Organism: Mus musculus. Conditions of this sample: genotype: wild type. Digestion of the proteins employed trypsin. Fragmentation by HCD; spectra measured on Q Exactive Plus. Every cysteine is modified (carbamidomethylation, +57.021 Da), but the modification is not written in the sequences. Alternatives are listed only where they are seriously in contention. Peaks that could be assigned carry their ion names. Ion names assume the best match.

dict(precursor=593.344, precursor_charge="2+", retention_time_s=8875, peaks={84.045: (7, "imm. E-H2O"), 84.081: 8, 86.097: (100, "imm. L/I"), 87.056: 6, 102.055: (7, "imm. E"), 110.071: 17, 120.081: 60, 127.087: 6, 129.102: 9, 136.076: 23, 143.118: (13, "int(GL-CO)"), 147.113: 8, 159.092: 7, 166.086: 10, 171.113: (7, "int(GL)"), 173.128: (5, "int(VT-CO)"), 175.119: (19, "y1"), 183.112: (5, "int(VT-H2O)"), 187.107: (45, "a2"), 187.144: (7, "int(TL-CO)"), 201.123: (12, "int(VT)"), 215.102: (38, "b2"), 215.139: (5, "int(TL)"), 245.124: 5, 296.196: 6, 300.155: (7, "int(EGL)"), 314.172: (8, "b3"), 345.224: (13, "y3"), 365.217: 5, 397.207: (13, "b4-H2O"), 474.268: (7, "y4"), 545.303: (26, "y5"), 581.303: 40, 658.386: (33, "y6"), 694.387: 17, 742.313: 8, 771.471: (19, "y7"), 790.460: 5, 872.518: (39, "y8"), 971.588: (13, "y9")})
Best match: DVVTLLAEGLR (almost certain, 99%)
Molecular formula: C52H92N14O17
Calculated mass: 1184.6765 Da
Share of listed intensity explained: 65%
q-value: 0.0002
Protein: Branched-chain alpha-ketoacid dehydrogenase kinase (Bckdk, O55028)
Location: 164-174
Species: Mus musculus
Measured neutral mass: 1184.673 Da